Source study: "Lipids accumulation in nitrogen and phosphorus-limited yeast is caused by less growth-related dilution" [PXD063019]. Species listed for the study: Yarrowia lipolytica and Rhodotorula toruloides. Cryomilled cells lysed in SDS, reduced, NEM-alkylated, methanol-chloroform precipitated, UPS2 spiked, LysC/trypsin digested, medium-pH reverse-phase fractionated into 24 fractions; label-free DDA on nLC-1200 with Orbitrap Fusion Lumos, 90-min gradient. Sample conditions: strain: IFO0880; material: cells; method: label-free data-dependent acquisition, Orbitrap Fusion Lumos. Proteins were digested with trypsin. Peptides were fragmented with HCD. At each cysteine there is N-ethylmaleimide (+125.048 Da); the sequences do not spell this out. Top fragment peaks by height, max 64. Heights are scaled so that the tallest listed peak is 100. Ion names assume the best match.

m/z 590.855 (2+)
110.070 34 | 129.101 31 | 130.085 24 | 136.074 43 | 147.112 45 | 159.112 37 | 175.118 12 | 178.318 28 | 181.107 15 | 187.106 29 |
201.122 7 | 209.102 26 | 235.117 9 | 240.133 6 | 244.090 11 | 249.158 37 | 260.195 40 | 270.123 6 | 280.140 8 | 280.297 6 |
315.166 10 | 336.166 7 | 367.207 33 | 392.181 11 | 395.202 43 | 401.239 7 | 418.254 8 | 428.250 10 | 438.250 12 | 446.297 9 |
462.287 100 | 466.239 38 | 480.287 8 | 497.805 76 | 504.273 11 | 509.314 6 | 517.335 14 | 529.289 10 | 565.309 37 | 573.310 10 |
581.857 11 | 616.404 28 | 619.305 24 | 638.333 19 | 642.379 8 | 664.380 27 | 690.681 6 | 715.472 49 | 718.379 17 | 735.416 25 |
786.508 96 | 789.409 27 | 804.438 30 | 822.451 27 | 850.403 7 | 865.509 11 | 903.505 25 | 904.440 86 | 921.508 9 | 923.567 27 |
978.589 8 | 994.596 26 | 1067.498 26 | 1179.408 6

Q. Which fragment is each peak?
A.
mz,ion
147.112,y1
260.195,y2
446.297,y4
517.335,y5
616.404,y6
715.472,y7
786.508,y8
923.567,y9
462.287,y9(2+)
994.596,y10
497.805,y10(2+)
187.106,b2
395.202,b4
466.239,b5
565.309,b6
664.380,b7
735.416,b8
822.451,b9
921.508,b10
129.101,y1-H2O
130.085,y1-NH3
240.133,b3-H2O
804.438,b9-H2O
903.505,b10-H2O
159.112,a2
367.207,a4
581.857,precursor-H2O(2+)
181.107,internal AH-CO
209.102,internal AH
280.140,internal AHA
110.070,imm(H)

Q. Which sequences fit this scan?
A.
#1 SVAHAVVASVLK (99%)

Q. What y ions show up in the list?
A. y1, y2, y4, y5, y6, y7, y8, y9 and y10.

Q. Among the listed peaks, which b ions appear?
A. b2, b4, b5, b6, b7, b8, b9 and b10.

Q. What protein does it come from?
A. Vacuolar protein sorting-associated protein 35 (RHTO0S_17e01596g, A0A061BEH6, Rhodotorula toruloides), residues 529 to 540 (other genes whose proteins hold it: 2).